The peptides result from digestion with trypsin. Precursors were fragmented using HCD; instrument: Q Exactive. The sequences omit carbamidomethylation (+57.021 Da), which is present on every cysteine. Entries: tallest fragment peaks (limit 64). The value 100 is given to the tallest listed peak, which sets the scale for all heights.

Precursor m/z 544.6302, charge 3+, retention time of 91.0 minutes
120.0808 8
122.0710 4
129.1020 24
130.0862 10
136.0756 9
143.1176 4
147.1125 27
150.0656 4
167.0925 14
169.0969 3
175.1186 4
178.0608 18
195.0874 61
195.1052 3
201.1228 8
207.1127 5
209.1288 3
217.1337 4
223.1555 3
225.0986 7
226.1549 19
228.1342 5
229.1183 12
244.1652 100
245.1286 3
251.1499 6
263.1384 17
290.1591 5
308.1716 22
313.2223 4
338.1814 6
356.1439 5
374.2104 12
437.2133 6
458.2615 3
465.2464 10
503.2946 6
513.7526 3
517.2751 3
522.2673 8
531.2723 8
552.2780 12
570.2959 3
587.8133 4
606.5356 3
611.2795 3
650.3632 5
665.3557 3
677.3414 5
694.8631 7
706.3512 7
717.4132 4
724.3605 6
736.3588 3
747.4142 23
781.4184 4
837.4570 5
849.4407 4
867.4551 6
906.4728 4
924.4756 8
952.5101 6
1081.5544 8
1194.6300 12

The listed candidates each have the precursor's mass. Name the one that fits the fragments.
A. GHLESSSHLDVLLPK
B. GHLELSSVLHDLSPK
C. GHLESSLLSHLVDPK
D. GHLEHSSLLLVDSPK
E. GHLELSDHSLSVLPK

Chosen: C (GHLESSLLSHLVDPK).

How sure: 99%
Fragment assignments: {"y(1)": 147.11, "y(2)": 244.17, "y(4)": 458.26, "b(2)": 195.09, "b(3)": 308.17, "b(4)": 437.21, "b(6)": 611.28, "b(7)": 724.36, "b(9)": 924.48, "b(10)^2": 531.27, "b(11)^2": 587.81, "b(13)^2": 694.86, "y(1)-H2O": 129.10, "y(1)-NH3": 130.09, "y(2)-H2O": 226.15, "b(3)-H2O": 290.16, "b(7)-H2O": 706.35, "b(9)-H2O": 906.47, "b(10)-H2O^2": 522.27, "a(2)": 167.09, "internal SL": 201.12, "internal HL-CO": 223.16, "internal SH": 225.10, "internal HL": 251.15, "internal LSH": 338.18, "internal HLVD": 465.25}